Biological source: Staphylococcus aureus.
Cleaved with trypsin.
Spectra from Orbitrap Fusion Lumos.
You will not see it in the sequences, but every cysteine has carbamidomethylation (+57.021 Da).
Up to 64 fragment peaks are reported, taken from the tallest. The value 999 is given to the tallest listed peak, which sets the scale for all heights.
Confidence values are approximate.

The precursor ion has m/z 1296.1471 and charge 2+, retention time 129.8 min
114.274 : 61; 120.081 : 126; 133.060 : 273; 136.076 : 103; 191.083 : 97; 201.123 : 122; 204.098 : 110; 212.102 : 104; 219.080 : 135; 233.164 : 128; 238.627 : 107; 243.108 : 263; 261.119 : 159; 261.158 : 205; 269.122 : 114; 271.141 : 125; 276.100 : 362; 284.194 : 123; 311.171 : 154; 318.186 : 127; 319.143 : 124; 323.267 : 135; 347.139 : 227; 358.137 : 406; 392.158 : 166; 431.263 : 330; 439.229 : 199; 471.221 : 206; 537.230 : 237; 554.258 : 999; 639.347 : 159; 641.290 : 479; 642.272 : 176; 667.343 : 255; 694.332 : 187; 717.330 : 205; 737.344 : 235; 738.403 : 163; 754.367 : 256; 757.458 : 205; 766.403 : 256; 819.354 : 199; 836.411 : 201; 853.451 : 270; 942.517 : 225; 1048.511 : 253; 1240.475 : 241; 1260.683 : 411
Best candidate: FLIGIGQTEMAVSPVNQDIVSMGAN (confidence 85%)
Theoretical neutral mass: 2590.2771 Da | Intensity explained: 21% | Cleavages seen: 7 of 24 | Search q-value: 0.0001 | Observed mass: 2590.280 Da | Cleavage: one end was not made by the enzyme | Order taken from the database: F1-L2, I3-G4, I5-V12, S13-S21
Peak assignments: 1260.683 = b12, 431.263 = b4, 133.060 = y1, 243.108 = y3-H2O, 261.158 = b2, 392.158 = y4, 261.119 = y3, 233.164 = a2, 120.081 = immonium F, 204.098 = y2